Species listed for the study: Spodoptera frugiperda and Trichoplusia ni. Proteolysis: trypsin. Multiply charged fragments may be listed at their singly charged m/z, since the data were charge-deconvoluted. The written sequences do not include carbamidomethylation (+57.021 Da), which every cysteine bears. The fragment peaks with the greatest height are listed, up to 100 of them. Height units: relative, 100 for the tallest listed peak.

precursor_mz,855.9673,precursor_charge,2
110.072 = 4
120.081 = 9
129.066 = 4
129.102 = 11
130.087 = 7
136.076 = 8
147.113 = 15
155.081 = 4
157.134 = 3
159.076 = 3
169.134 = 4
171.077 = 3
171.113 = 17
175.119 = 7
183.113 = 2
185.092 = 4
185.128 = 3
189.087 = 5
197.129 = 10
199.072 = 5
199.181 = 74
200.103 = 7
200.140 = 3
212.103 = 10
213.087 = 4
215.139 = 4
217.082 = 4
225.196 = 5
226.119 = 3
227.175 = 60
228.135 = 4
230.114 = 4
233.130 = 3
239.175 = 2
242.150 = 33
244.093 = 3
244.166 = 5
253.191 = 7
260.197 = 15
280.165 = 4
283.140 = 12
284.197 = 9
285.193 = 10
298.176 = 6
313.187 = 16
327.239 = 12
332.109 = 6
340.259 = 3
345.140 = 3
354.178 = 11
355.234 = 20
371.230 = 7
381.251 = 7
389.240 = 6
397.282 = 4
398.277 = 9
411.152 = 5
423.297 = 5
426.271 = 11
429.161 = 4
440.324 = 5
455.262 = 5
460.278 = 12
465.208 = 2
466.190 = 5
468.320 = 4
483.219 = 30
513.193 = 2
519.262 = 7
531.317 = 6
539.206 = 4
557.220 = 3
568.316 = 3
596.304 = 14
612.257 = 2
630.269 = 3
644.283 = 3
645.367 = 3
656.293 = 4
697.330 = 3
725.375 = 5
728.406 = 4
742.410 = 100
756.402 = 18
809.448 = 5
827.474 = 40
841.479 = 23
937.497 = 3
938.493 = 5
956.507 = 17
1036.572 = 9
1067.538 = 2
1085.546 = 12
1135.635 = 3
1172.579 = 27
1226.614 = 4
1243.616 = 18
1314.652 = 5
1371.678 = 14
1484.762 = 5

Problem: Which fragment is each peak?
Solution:
147.113	y1 +K
260.197	y2 +I
389.240	y3 +E
460.278	y4 +A
531.317	y5 +A
742.410	y7 +PN
841.479	y8 +V
956.507	y9 +D
1085.546	y10 +E
1172.579	y11 +S
1243.616	y12 +A
1314.652	y13 +A
1371.678	y14 +G
1484.762	y15 +L
227.175	b2 +LI
340.259	b3 +L
397.282	b4 +G
468.320	b5 +A
129.102	y1-H2O
130.087	y1-NH3
371.230	y3-H2O
938.493	y9-H2O
1067.538	y10-H2O
199.181	a2
440.324	a5
129.066	GA internal
159.076	AS internal
169.134	VP-CO internal
171.113	LG internal
189.087	SE-CO internal
197.129	VP internal
199.072	SE-H2O internal
200.103	GAA internal
212.103	PN internal
217.082	SE internal
230.114	AAS internal
242.150	LGA internal
283.140	PNA internal
284.197	ILG internal
313.187	LGAA internal
332.109	SED internal
354.178	PNAA internal
355.234	ILGA internal
483.219	PNAAE internal
596.304	PNAAEI internal

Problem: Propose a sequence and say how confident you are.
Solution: LILGAASEDVPNAAEIK
Estimated probability: 99%

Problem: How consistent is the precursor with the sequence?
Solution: Error 0.0 ppm vs. calculated m/z 855.9673.

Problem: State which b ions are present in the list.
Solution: b2, b3, b4 and b5.